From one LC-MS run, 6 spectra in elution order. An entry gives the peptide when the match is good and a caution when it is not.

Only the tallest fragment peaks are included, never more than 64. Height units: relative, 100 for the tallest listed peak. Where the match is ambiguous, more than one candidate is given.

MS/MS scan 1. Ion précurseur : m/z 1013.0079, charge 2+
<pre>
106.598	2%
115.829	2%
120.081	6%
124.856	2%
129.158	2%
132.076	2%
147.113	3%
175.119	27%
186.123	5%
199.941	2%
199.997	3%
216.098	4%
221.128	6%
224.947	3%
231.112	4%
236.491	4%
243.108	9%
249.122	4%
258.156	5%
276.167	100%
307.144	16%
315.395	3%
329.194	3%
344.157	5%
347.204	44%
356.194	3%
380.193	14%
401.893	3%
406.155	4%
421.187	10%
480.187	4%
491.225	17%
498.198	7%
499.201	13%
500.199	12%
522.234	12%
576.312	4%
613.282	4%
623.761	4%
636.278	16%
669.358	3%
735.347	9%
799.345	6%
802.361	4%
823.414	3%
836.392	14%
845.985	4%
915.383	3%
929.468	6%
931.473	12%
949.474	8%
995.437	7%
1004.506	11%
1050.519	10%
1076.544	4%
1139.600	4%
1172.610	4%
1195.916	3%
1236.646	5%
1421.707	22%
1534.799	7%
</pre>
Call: FTNQIGEK(cam)TITVNTNC(cam)K (0.70)
Measured neutral mass: 2024.001 Da
Peak assignments:
  120.081 imm. F
  147.113 y1
  221.128 a2
  231.112 b2-H2O
  249.122 b2
  307.144 y2
  344.157 int(TNQ)
  356.194 int(NQI)
  421.187 y3
  491.225 b4
  522.234 y4
  636.278 y5
  735.347 y6
  823.414 y14-NH3++
  836.392 y7
  931.473 y8-H2O
  949.474 y8
  1050.519 y9
  1076.544 b9
  1421.707 y12
  1534.799 y13

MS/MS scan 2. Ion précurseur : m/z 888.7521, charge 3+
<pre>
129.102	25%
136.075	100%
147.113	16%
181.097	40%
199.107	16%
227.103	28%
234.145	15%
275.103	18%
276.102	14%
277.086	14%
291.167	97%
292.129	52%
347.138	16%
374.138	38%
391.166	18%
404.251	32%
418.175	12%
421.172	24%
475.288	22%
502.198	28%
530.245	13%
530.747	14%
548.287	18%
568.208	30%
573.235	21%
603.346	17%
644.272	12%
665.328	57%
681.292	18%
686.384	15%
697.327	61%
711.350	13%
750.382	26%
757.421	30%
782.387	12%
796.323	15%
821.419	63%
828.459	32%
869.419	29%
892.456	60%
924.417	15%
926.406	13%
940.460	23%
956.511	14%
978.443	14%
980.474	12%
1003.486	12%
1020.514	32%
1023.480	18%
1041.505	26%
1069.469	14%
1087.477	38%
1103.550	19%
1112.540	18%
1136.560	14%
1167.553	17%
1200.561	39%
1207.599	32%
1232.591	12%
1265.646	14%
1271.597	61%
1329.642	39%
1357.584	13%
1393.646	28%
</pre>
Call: YQEM(ox)IDKYIAPEMQAAM(diox)QAIGSK (0.45) / YQEM(ox)IDKYIAPEM(diox)QAAMQAIGSK (0.40)
Measured neutral mass: 2663.234 Da
Peak assignments, assuming the first:
  129.102 y1-H2O
  136.075 imm. Y
  147.113 y1
  199.107 int(PE-CO)
  227.103 int(PE)
  234.145 y2
  275.103 b2-NH3
  277.086 int(EM(ox))
  291.167 y3
  292.129 b2
  404.251 y4
  421.172 b3
  475.288 y5
  568.208 b4
  603.346 y6
  681.292 b5
  697.327 y13++
  796.323 b6
  924.417 b7
  1023.480 b8-CH4SO
  1069.469 b8-H2O
  1087.477 b8
  1136.560 b9-CH4SO
  1167.553 y11
  1200.561 b9
  1207.599 b10-CH4SO
  1271.597 b10
  1393.646 y13

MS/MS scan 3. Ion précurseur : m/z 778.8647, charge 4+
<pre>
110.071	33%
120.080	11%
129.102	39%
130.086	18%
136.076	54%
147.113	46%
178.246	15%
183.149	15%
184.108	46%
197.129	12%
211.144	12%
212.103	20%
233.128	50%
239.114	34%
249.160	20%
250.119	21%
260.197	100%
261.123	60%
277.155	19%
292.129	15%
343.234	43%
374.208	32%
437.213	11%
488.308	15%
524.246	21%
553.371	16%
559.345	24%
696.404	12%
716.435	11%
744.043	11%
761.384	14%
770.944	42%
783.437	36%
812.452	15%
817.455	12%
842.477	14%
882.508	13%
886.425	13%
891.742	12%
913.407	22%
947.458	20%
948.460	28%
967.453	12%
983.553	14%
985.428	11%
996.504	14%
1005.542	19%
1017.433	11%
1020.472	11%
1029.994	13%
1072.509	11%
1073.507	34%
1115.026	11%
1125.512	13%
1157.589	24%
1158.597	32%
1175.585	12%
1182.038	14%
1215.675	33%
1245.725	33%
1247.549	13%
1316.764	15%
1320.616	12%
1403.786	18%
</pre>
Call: NPPYLYAMSYNQM(ox)HNSEATVSHALDIK selected as M+2 (0.35) / NPPYLYAM(ox)SYNQMHNSEATVSHALDIK selected as M+2 (0.35) / NPPYLYAM(ox)SYN(deam)QMHNSEATVSHALDIK selected as M+1 (0.10)
Measured neutral mass: 3111.430 Da (M+2 peak)
Peak assignments, assuming the first:
  110.071 imm. H
  129.102 y1-H2O
  130.086 y1-NH3
  136.076 imm. Y
  147.113 y1
  184.108 a2
  212.103 b2
  260.197 y2
  292.129 b3-NH3
  374.208 int(PYL)
  437.213 int(HALD)
  488.308 y4
  559.345 y5
  696.404 y6
  761.384 y14++
  783.437 y7
  882.508 y8
  983.553 y9
  1182.038 y21++

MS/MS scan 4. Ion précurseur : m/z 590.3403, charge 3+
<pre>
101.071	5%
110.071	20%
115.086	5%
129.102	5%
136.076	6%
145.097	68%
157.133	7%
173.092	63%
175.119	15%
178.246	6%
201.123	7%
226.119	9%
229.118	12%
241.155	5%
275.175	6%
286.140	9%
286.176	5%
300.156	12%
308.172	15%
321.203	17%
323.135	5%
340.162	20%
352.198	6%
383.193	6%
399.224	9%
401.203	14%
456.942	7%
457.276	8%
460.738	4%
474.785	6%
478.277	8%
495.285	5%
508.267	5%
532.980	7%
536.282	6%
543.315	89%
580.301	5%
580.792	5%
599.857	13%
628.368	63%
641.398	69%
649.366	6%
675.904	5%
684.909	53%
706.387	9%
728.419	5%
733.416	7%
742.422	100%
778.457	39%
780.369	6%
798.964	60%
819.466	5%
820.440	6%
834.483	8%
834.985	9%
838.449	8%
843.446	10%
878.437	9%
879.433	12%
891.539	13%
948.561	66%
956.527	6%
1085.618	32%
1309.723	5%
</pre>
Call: TAIDLGIHGLHPE(me)LIR (0.85)
Elemental formula: C80H133N23O22; Backbone bonds with an ion: 12 of 15; Measured neutral mass: 1767.999 Da
Peak assignments:
  110.071 imm. H
  145.097 a2
  173.092 b2
  175.119 y1
  201.123 int(ID-CO)
  229.118 int(ID)
  286.140 int(DLG)
  286.176 b3
  300.156 int(AID)
  308.172 int(GIH)
  321.203 y5++
  383.193 b4-H2O
  399.224 int(IDLG)
  401.203 b4
  474.785 y8++
  495.285 y13+++
  532.980 y14+++
  543.315 y9++
  599.857 y10++
  628.368 y11++
  641.398 y5
  675.904 y12-H2O++
  684.909 y12++
  733.416 y13-H2O++
  742.422 y13++
  778.457 y6
  798.964 y14++
  834.483 y15++
  834.985 y15++ isotope
  891.539 y7
  948.561 y8
  1085.618 y9

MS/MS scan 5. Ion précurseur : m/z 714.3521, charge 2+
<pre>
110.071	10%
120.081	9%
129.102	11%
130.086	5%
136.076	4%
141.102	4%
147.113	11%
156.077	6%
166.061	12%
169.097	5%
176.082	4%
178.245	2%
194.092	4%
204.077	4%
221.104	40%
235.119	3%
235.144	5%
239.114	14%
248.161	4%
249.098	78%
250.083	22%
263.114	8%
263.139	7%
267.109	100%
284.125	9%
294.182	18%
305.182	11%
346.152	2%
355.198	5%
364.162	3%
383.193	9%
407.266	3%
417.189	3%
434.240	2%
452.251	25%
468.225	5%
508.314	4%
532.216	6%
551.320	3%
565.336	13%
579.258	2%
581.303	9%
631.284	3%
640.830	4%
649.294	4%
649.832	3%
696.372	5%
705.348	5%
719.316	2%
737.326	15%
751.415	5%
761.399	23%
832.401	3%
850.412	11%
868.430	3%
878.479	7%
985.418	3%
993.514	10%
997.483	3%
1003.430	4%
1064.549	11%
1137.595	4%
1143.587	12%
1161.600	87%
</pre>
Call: none found
Measured neutral mass: 1426.690 Da

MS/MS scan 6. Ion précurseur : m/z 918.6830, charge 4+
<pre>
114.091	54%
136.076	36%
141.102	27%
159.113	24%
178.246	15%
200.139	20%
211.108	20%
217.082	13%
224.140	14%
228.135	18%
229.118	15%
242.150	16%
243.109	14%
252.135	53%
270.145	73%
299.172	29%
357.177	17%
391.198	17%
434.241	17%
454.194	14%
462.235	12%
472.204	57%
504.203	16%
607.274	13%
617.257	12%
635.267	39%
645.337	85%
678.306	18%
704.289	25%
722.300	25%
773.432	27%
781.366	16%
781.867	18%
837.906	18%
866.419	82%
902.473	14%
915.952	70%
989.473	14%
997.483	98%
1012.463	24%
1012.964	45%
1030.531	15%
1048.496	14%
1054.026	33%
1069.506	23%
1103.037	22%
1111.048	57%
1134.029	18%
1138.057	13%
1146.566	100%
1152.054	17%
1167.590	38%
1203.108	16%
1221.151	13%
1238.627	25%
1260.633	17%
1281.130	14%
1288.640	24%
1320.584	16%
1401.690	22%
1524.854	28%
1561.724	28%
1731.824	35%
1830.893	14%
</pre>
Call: (fo)-IQSDYSSTDAGNLANLYVGLC(cam)YAHQEKPNWTK (0.85)
Elemental formula: C161H239N43O54S; Backbone bonds with an ion: 23 of 31; Measured neutral mass: 3670.703 Da
Peak assignments:
  114.091 a1
  136.076 imm. Y
  200.139 int(NL-CO)
  217.082 int(TD)
  228.135 int(NL)
  242.150 a2
  243.109 int(AGN)
  252.135 b2-H2O
  270.145 b2
  299.172 int(NLA)
  357.177 b3
  391.198 int(NLY)
  434.241 y3
  454.194 b4-H2O
  462.235 int(ANLY)
  472.204 b4
  607.274 a5
  617.257 b5-H2O
  635.267 b5
  645.337 y5
  704.289 b6-H2O
  722.300 b6
  773.432 y6
  781.366 y12++
  781.867 y12++ isotope
  837.906 y13++
  866.419 y14++
  902.473 y7
  915.952 y15++
  997.483 y16++
  1030.531 y8
  1054.026 y17++
  1111.048 y18++
  1138.057 y19-NH3++
  1146.566 y19++
  1167.590 y9
  1203.108 y20++
  1238.627 y10
  1288.640 y22++
  1401.690 y11
  1561.724 y12
  1731.824 y14
  1830.893 y15

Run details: The sample under study is from Prevotella intermedia ATCC 25611 = DSM 20706. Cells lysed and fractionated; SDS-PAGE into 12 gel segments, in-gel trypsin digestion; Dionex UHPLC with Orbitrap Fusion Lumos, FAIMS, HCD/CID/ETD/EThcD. The sample: strain: ATCC 25611. The sample was digested using trypsin. These spectra were measured on Orbitrap Fusion Lumos.